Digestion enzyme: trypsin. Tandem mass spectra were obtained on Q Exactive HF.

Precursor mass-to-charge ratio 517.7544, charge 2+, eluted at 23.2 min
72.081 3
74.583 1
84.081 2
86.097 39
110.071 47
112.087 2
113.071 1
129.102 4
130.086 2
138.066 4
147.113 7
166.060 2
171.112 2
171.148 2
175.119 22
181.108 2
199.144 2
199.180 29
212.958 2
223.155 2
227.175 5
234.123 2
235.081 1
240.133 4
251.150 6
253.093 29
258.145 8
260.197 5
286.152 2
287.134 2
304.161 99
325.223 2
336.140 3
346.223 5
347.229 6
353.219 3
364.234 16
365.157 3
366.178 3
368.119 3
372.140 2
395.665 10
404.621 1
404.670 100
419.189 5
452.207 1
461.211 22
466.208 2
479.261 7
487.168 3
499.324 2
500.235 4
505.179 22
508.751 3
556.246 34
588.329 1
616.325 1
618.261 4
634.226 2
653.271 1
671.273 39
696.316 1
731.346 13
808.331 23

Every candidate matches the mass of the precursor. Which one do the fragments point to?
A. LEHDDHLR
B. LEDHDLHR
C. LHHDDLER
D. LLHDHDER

D. Match counts for b and y ions: 2 for A, 2 for B, 7 for C and 16 for D.

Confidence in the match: confident, 99%
Peaks accounted for: y1 175.119, y2 304.161, y3 419.189, y4 556.246, y5 671.273, y5^2 336.140, y6 808.331, y6^2 404.670, y7^2 461.211, b2 227.175, b3 364.234, b4 479.261, b4^2 240.133, b5 616.325, b6 731.346, b6^2 366.178, y2-H2O 286.152, y2-NH3 287.134, y6-H2O^2 395.665, y7-H2O^2 452.207, b3-H2O 346.223, a2 199.180, parent-H2O^2 508.751, internal-LH-CO 223.155, internal-LH 251.150, internal-HD 253.093, internal-DHD 368.119, internal-HDHD 505.179, immonium L/I 86.097, immonium H 110.071, immonium R-NH3 112.087